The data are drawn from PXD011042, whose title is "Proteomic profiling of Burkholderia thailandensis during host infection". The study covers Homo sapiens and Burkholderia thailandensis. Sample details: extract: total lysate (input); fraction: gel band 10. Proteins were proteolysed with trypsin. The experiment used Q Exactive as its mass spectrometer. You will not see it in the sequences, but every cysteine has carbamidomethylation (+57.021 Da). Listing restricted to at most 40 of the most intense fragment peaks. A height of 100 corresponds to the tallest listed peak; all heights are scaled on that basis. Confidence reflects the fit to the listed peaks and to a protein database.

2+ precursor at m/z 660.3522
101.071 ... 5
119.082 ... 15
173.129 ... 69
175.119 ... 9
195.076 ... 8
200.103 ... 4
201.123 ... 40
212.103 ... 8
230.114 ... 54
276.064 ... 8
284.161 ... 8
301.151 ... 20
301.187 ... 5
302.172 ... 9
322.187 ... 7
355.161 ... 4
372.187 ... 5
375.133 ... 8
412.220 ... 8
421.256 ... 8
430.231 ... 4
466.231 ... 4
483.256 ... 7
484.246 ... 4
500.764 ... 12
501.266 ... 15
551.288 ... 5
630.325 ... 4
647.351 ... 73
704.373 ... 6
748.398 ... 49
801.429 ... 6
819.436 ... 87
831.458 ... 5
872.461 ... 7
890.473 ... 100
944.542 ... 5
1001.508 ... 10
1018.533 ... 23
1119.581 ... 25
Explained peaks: 175.12 (y1), 322.19 (y2), 421.26 (y3), 647.35 (y5), 748.40 (y6), 819.44 (y7), 890.47 (y8), 1018.53 (y9), 1119.58 (y10), 201.12 (b2), 302.17 (b3), 430.23 (b4), 501.27 (b5), 630.33 (y5-NH3), 801.43 (y7-H2O), 872.46 (y8-H2O), 1001.51 (y9-NH3), 500.76 (y9-H2O++), 551.29 (y10-H2O++), 284.16 (b3-H2O), 412.22 (b4-H2O), 483.26 (b5-H2O), 173.13 (a2), 200.10 (int. QA), 212.10 (int. TQ-H2O), 230.11 (int. TQ), 301.15 (int. TQA), 372.19 (int. TQAA), 101.07 (immonium Q)
Suggested sequence: SITQAATPEVFR [99%]
Mods: none
Elemental formula: C58H94N16O19
Precursor error: +1.3 ppm
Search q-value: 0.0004
Taxon: Burkholderia thailandensis
Residues the ladder does not order: S1-I2, P8-E9